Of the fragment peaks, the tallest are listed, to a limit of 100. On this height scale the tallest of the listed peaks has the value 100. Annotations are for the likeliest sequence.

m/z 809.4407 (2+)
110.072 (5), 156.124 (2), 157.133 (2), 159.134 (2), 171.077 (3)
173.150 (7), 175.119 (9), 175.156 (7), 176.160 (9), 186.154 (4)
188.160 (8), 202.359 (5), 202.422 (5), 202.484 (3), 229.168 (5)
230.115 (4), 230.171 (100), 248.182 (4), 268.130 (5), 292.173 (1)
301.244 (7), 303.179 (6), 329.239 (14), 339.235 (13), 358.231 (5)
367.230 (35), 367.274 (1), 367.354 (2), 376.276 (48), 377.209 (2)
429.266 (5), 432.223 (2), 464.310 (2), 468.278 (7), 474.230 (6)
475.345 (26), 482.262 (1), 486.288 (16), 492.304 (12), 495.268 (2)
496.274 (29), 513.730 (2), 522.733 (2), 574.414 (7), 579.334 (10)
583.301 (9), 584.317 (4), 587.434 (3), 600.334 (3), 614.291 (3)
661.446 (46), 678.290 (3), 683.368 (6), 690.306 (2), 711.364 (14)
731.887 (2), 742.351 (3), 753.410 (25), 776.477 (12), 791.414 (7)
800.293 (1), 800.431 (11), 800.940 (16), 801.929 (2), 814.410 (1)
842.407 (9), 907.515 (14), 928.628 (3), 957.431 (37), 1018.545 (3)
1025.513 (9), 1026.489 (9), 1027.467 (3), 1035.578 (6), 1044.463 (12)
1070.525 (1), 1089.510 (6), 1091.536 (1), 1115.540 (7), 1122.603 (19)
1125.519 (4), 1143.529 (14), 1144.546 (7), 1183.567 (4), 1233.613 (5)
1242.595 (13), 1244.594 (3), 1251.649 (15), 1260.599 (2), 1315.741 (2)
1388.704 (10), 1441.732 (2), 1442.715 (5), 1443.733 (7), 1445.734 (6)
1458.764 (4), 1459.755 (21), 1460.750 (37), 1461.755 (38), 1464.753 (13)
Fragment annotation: 230.17 intact tag, 376.28 y(1), 661.45 y(4), 957.43 b(6), 367.23 b(1), 496.27 b(2), 475.35 y(2), 1122.60 y(8), 800.94 prec-H2O^2+ 13C, 1251.65 y(9), 711.36 b(4), 1143.53 b(8), 907.52 y(6), 339.24 a(1), 1242.60 b(9), 1044.46 b(7), 776.48 y(5), 800.43 prec-H2O^2+, 583.30 b(3), 842.41 b(5), 468.28 a(2), 1115.54 a(8), 574.41 y(3), 1035.58 y(7), 683.37 a(4), 110.07 immonium H, 1125.52 b(8)-H2O, 1018.55 y(7)-NH3, 513.73 b(7)-H2O^2+, 522.73 b(7)^2+, 814.41 a(5)
Best candidate: [TMT6plex]-HESQMDSVVK[TMT6plex] (99%)
PTMs: a TMT 6/10/11-plex tag on the N-terminus and a TMT 6/10/11-plex tag on K10
Elemental formula: C63[13C]8H118N16[15N]2O22S
Monoisotopic mass: 1616.8598 Da
Intensity explained: 55%
Bonds covered: 9 of 9
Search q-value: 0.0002
Observed mass: 1616.867 Da

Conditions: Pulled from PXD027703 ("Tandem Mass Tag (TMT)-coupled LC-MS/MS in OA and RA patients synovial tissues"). Sample species: Homo sapiens. The sample: run type: fraction series; material: synovial tissue; mixed groups: rheumatoid arthritis pools and osteoarthritis pools; extract: high pH reversed-phase peptide fraction. Proteolytic enzyme: trypsin. For these measurements the instrument was Q Exactive and fragmentation was done by HCD.